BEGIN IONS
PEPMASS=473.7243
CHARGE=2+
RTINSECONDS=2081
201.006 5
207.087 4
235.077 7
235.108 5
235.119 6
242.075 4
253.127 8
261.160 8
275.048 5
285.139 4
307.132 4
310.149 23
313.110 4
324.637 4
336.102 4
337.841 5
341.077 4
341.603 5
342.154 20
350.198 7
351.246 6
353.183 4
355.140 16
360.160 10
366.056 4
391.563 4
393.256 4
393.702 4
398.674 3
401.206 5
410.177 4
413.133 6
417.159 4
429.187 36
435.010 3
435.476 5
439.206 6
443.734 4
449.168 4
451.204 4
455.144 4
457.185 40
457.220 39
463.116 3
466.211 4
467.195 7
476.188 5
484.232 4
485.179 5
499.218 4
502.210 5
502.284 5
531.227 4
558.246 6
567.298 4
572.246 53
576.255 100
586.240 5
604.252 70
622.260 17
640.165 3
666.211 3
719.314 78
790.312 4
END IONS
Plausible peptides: {"GGIFDFGHP": "50%", "GGLFDFGHP": "50%"}
Observed mass: 945.434 Da
Peak labels (first sequence):
* 235.119 = y2-H2O
* 253.127 = y2
* 310.149 = y3
* 342.154 = internal FGH
* 360.160 = y6^2
* 439.206 = y4-H2O
* 457.185 = internal DFGH
* 457.220 = y4
* 467.195 = internal FDFG
* 572.246 = y5
* 719.314 = y6

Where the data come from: The study examines how germination, homogenisation of sprouts and co-incubation of homogenates from different species enhance proteolysis of seed proteins. Peptides released from chickpea, lentil, mung bean and broccoli were profiled in soaked seeds, sprouted seeds, and homogenised sprouts incubated alone or mixed with other species. Data were collected on timsTOF Pro.